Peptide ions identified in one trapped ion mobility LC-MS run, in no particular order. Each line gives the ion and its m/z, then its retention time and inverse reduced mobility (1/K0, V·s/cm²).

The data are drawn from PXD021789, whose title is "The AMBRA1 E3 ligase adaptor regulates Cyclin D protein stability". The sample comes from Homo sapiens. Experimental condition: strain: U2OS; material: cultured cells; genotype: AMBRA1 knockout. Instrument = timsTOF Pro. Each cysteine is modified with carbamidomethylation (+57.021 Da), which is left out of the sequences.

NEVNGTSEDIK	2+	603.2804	4.9	0.896
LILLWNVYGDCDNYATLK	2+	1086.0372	32.7	1.234
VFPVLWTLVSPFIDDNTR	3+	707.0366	43.8	0.944
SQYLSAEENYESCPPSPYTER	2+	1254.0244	17.9	1.265
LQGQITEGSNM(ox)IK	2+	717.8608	10.1	1.000
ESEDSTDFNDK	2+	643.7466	4.0	0.913
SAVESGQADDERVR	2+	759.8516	4.1	1.020
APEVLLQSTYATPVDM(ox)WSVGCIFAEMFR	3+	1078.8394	43.7	1.109
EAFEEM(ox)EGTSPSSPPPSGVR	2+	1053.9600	12.9	1.175
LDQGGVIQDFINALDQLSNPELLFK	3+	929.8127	47.1	1.118
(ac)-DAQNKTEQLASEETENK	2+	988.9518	19.8	1.177
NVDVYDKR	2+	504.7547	3.9	0.864
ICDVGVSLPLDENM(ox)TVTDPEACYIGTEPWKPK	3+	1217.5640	28.5	1.128
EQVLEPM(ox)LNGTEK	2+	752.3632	14.3	1.026
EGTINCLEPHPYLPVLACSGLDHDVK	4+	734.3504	25.8	1.011
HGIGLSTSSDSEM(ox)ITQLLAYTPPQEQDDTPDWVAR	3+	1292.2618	30.2	1.150
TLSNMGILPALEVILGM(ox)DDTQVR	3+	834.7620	41.9	1.051
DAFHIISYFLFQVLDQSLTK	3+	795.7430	47.2	1.028
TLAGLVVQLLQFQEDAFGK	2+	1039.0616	45.2	1.228
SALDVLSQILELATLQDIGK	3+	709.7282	47.0	0.974
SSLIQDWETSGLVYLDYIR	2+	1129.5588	39.1	1.254
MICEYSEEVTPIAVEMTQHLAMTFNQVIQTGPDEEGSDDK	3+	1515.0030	40.8	1.251
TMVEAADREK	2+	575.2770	2.8	0.914
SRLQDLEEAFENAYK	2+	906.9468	16.0	1.113
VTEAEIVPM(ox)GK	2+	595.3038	11.9	0.888
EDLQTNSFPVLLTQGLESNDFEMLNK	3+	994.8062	36.3	1.068
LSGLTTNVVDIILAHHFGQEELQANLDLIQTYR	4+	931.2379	38.7	1.034
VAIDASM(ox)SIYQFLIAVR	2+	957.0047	36.8	1.139
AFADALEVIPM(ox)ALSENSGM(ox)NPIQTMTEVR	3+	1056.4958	36.6	1.106
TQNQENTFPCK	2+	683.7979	6.5	0.941
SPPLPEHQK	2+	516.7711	3.3	0.858
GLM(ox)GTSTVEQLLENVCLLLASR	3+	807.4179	46.2	1.020
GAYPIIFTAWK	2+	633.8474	28.6	0.942
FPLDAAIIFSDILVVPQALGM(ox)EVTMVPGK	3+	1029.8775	47.0	1.213
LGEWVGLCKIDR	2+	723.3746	33.7	1.011
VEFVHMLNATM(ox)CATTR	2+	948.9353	19.6	1.149
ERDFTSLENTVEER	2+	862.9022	16.8	1.084
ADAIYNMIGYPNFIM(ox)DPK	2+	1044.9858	29.6	1.211
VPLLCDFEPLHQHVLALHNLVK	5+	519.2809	28.8	0.861
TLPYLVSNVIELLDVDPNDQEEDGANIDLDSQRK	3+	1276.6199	39.8	1.172
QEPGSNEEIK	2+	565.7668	3.3	0.889
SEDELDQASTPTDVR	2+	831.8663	11.8	1.046
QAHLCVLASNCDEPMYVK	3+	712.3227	18.7	0.917
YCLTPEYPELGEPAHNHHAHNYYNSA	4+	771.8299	17.6	0.986
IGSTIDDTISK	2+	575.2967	11.4	0.871
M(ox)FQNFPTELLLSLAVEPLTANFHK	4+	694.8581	43.6	0.946
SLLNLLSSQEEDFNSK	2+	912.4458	28.1	1.128
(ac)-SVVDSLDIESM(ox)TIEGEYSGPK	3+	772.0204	31.0	0.976
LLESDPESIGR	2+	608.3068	13.1	0.962
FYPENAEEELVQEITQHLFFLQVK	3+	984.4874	44.7	1.019
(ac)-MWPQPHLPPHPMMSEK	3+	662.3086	9.2	0.885
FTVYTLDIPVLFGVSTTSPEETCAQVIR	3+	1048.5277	39.4	1.091
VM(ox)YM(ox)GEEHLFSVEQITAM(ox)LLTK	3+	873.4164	33.4	1.005
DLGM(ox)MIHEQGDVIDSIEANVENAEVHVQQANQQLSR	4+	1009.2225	34.4	1.176
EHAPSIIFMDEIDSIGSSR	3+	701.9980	28.2	0.907
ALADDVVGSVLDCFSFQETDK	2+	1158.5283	34.6	1.265
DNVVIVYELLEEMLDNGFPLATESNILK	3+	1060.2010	47.1	1.109
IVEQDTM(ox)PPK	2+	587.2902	5.7	0.899
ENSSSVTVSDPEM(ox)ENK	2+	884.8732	8.1	1.066
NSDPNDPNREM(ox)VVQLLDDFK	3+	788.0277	26.8	0.935
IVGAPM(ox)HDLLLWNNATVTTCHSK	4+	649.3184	21.7	0.905
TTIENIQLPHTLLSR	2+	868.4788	23.8	1.156
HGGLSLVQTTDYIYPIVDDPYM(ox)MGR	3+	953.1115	30.2	1.019
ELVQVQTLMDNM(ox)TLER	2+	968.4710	24.3	1.173
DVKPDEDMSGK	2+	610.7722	4.1	0.905
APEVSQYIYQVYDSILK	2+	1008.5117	36.6	1.202
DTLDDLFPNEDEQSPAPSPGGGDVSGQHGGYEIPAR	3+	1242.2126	24.5	1.097
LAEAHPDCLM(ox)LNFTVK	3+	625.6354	21.6	0.866
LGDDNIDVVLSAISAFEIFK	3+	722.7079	46.8	1.007